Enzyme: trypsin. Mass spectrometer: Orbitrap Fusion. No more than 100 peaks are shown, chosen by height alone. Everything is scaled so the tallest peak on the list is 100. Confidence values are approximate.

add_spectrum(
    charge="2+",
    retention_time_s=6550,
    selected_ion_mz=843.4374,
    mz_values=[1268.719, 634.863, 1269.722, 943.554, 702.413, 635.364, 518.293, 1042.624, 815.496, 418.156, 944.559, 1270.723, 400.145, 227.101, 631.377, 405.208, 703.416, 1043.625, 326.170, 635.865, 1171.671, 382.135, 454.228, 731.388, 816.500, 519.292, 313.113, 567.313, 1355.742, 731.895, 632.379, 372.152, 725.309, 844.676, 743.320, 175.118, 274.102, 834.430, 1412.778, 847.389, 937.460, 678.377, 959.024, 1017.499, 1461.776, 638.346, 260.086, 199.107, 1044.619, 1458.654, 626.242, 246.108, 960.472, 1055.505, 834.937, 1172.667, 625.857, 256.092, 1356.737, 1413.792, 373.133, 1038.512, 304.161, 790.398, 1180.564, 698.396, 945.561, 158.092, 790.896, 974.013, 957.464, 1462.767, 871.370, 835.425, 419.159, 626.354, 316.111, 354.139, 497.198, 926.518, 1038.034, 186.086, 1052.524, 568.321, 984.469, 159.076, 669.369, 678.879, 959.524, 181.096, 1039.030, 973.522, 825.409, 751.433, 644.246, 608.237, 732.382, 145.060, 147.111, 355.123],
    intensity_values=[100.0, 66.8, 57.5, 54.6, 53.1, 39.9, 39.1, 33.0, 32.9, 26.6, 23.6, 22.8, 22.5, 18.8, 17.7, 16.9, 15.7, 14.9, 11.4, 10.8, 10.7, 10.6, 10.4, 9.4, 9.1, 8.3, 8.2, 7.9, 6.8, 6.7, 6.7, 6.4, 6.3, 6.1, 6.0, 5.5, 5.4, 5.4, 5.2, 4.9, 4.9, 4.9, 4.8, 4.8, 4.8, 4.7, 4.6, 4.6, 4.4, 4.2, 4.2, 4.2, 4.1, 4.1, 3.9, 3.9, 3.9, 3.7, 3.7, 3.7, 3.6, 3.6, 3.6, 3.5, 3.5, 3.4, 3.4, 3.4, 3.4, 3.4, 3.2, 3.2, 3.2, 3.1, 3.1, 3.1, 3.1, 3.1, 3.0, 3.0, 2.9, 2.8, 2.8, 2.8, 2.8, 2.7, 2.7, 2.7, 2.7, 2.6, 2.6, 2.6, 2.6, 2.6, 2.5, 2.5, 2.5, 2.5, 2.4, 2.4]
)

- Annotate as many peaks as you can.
  1268.719 = y11; 634.863 = y11++; 1269.722 = y11 13C; 943.554 = y8; 702.413 = y6; 635.364 = y11++ 13C; 518.293 = y4; 1042.624 = y9; 815.496 = y7; 418.156 = b5; 944.559 = y8 13C; 1270.723 = y11 13C2; 400.145 = b5-H2O; 227.101 = int(PE); 631.377 = y5; 405.208 = y3; 703.416 = y6 13C; 1043.625 = y9 13C; 326.170 = int(PEV); 635.865 = y11++ 13C2; 1171.671 = y10; 454.228 = int(PEVQ); 816.500 = y7 13C; 519.292 = y4 13C; 313.113 = b4-H2O; 567.313 = int(PEVQI); 1355.742 = y12; 632.379 = y5 13C; 725.309 = b8-H2O; 743.320 = b8; 175.118 = y1; 274.102 = b3; 834.430 = p-H2O++; 1412.778 = y13; 678.377 = y12++; 638.346 = int(PEVQIA); 199.107 = int(PE-CO); 1044.619 = y9 13C2; 626.242 = b7-H2O; 246.108 = a3; 1055.505 = b11; 834.937 = p-H2O++ 13C; 1172.667 = y10 13C; 625.857 = y11-H2O++; 256.092 = b3-H2O; 1356.737 = y12 13C; 1413.792 = y13 13C; 304.161 = y2; 945.561 = y8 13C2; 158.092 = y1-NH3; 871.370 = b9; 419.159 = b5 13C; 626.354 = y11-H2O++ 13C; 497.198 = b6-H2O; 568.321 = int(PEVQI) 13C; 984.469 = b10; 159.076 = int(TG); 669.369 = y12-H2O++; 678.879 = y12++ 13C; 644.246 = b7; 145.060 = a2

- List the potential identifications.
  GDTGSPEVQIAILTER, secure, 99%

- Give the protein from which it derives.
  Small ribosomal subunit protein uS15 (rpsO, A0A3E2VDE5, Enterocloster citroniae), residues 19 to 34; it is shared, with other genes numbering 1.

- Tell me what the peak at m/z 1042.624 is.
  The peak at m/z 1042.624 is assigned to y9, which represents the last 9 residues (VQIAILTER), charge 1+.